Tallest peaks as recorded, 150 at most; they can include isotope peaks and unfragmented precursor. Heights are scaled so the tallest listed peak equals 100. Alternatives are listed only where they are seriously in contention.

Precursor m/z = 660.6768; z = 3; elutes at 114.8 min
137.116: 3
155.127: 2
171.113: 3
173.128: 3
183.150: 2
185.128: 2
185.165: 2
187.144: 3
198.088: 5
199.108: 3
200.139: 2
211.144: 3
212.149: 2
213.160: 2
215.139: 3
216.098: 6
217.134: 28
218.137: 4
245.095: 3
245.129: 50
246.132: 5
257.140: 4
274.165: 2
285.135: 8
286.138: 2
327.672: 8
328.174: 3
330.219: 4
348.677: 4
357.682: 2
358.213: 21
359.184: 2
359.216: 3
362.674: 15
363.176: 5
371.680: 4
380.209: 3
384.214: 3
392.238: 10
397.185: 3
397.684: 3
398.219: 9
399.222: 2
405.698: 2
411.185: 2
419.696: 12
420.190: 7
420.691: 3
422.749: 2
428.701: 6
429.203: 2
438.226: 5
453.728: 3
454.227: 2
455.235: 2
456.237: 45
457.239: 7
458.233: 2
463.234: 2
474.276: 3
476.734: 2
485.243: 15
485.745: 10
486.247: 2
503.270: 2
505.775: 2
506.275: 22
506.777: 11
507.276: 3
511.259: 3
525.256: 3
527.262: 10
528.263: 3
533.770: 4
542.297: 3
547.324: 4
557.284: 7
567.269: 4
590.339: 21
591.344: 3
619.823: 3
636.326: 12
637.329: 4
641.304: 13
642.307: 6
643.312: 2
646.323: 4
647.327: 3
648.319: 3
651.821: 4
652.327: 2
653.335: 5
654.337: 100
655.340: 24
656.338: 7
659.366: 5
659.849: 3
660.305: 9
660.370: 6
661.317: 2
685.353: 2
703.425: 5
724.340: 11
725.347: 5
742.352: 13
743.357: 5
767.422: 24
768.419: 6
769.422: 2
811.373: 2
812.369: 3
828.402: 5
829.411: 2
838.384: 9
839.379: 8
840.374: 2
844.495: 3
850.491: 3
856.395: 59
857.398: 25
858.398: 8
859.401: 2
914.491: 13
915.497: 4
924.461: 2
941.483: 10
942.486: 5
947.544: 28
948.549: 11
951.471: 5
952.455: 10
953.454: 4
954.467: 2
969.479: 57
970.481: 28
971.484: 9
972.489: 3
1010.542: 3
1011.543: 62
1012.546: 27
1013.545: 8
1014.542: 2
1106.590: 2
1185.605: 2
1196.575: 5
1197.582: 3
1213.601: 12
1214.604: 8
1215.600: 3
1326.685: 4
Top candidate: HFIENTNLPFLPTPM[Oxidation]GK[Label:13C(6)15N(2)]
Probability: 0.99
Monoisotopic mass: 1979.0066 Da
Share of listed intensity explained: 88%
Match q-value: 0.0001
Protein match: 2-hydroxyacyl-CoA lyase (Hacl, Q7K3B7)
Location: 225-241
Organism: Drosophila melanogaster
Residues the ladder does not order: H1-F2, M15-G16
Assignments: 137.116 y1-H2O; 155.127 y1; 171.113 int(PT-CO); 183.150 int(LP-CO); 198.088 int(NT-H2O); 199.108 int(PT); 211.144 int(LP); 216.098 int(NT); 217.134 int(PF-CO); 218.137 int(PF-CO) M+1; 245.095 int(PM[Oxidation]); 245.129 int(PF); 246.132 int(PF) M+1; 257.140 a2; 285.135 b2; 286.138 b2 M+1; 327.672 y6++; 328.174 y6++ M+1; 358.213 int(LPF); 359.184 y3; 359.216 int(LPF) M+1; 362.674 b6-H2O++; 363.176 b6-H2O++ M+1; 371.680 b6++; 380.209 b3-H2O; 384.214 y7++; 392.238 y4-CH4SO; 398.219 b3; 399.222 b3 M+1; 419.696 b7-H2O++; 420.190 b7-NH3++; 420.691 b7-NH3++ M+1; 428.701 b7++; 429.203 b7++ M+1; 438.226 y4-H2O; 456.237 y4; 457.239 y4 M+1; 474.276 y9-CH4SO++; 476.734 b8-NH3++; 485.243 b8++; 485.745 b8++ M+1; 486.247 b8++ M+2; 506.275 y9++; 506.777 y9++ M+1; 507.276 y9++ M+2; 525.256 b9-NH3++; 527.262 b4; 528.263 b4 M+1; 533.770 b9++; 557.284 y5; 590.339 y6-CH4SO; 591.344 y6-CH4SO M+1; 636.326 y6-H2O; 637.329 y6-H2O M+1; 641.304 b5; 642.307 b5 M+1; 643.312 b5 M+2; 654.337 y6; 655.340 y6 M+1; 656.338 y6 M+2; 703.425 y7-CH4SO; 724.340 b6-H2O; 725.347 b6-H2O M+1; 742.352 b6; 743.357 b6 M+1; 767.422 y7; 768.419 y7 M+1; 769.422 y7 M+2; 828.402 a7; 829.411 a7 M+1; 838.384 b7-H2O; 850.491 y8-CH4SO; 856.395 b7; 857.398 b7 M+1; 858.398 b7 M+2; 859.401 b7 M+3; 914.491 y8; 915.497 y8 M+1; 941.483 a8; 942.486 a8 M+1; 947.544 y9-CH4SO; 948.549 y9-CH4SO M+1; 951.471 b8-H2O; 952.455 b8-NH3; 953.454 b8-NH3 M+1; 969.479 b8; 970.481 b8 M+1; 971.484 b8 M+2; 972.489 b8 M+3; 1011.543 y9; 1012.546 y9 M+1; 1013.545 y9 M+2; 1014.542 y9 M+3; 1185.605 a10; 1196.575 b10-NH3; 1197.582 b10-NH3 M+1; 1213.601 b10; 1214.604 b10 M+1; 1215.600 b10 M+2; 1326.685 b11

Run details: Sample origin: Drosophila melanogaster. Conditions of this sample: strain: S2R+; material: cells; silac mix: Hakai knockdown (heavy) vs lacZ control knockdown (light), forward. The peptides come from proteins digested with trypsin. Instrument: Q Exactive Plus; fragmentation: HCD.